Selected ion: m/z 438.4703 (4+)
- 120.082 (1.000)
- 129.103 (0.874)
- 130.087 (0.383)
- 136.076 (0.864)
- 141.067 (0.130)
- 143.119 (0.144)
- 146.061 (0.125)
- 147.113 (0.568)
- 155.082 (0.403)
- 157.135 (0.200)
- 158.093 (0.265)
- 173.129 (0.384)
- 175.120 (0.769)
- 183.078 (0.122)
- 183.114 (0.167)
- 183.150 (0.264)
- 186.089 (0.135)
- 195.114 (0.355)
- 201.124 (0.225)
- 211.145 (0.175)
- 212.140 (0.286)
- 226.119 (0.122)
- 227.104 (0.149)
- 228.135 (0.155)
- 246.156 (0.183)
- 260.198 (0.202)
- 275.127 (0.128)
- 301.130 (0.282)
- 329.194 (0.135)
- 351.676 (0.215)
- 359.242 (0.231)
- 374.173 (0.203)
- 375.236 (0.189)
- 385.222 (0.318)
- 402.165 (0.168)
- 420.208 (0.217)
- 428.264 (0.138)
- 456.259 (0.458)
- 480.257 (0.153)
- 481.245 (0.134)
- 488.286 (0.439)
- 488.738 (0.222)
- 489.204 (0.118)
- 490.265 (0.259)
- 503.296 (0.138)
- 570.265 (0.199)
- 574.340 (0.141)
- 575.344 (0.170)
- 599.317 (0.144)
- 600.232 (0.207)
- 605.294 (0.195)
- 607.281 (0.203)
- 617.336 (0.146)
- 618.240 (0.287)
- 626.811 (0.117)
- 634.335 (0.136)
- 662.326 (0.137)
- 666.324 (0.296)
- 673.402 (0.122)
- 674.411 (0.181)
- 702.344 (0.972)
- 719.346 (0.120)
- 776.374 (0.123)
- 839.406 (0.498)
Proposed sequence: EALNALYHHPDDTVR
Probability correct: 99%
Modifications: none
Chemical formula: C76H115N23O25
Monoisotopic mass: 1749.8434 Da
Mass error: +4.9 ppm
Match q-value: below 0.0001
Stretches of unproven order: E1-L3, T13-V14
Assignments:
m/z 136.076: Imm-Y
m/z 158.093: y1-NH3
m/z 175.120: y1
m/z 183.078: b2-H2O
m/z 351.676: y6 2+
m/z 375.236: y3
m/z 420.208: y7 2+
m/z 481.245: b5-H2O
m/z 488.738: y8 2+
m/z 490.265: y4
m/z 570.265: y9 2+
m/z 605.294: y5
m/z 626.811: y10 2+
m/z 662.326: y11 2+
m/z 702.344: y6
m/z 719.346: y12 2+
m/z 839.406: y7

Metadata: The analysed material came from Arabidopsis thaliana. The sample: strain: Col-0; genotype: wild type; material: seedlings (cotyledons); treatment: lincomycin; time: 6 days after sowing; extract: soluble protein fraction. Proteins were cut into peptides with trypsin. Acquired on Q Exactive.